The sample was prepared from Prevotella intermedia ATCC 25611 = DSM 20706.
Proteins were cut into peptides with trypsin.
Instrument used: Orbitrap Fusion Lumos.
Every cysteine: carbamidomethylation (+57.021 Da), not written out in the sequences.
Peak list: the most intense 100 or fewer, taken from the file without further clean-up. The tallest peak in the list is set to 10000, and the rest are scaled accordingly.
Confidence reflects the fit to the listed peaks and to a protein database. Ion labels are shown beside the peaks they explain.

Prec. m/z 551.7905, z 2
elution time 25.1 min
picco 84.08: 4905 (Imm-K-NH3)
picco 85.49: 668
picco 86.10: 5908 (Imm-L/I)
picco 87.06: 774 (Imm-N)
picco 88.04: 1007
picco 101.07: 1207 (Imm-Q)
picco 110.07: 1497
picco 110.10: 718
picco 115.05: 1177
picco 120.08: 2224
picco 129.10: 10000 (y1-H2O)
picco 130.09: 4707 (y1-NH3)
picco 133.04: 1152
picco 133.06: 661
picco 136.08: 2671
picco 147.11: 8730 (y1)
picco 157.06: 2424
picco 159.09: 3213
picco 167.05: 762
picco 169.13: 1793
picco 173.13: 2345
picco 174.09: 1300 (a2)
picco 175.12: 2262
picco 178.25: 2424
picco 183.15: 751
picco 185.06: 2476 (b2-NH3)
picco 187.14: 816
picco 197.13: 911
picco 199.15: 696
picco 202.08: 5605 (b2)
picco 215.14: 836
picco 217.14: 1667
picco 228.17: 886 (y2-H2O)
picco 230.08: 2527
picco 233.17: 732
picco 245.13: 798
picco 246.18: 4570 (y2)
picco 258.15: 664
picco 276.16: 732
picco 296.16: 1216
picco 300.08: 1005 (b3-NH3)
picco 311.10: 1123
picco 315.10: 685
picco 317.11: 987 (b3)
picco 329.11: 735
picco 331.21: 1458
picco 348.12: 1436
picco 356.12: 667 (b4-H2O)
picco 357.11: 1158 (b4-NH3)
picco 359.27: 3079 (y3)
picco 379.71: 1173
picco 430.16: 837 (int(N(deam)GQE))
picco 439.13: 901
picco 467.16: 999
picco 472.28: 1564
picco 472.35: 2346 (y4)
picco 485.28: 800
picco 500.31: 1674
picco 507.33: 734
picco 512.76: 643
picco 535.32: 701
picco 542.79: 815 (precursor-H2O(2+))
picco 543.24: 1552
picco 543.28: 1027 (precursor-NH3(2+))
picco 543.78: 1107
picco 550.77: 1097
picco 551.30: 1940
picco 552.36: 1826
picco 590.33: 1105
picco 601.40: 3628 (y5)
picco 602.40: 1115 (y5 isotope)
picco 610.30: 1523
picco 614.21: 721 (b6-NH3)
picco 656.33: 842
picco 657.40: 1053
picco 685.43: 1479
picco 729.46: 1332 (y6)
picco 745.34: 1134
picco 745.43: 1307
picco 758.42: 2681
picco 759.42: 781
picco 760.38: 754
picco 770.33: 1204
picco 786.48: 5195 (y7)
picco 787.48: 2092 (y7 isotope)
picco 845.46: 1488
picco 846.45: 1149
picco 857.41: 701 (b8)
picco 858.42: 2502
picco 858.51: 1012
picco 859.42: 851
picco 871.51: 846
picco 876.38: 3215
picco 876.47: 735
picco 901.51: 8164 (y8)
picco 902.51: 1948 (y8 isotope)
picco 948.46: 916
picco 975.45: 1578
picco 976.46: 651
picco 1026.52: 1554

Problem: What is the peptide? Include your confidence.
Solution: {"SNN(deam)GQEIIVK": "near certain, 99%"}

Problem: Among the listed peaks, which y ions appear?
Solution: y1, y2, y3, y4, y5, y6, y7 and y8.

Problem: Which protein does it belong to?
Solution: Phospho-N-acetylmuramoyl-pentapeptide-transferase (mraY, A0A2M8M9N1), residues 166 to 175.

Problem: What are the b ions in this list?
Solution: b2, b3 and b8.

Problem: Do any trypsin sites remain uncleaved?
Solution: Zero missed sites.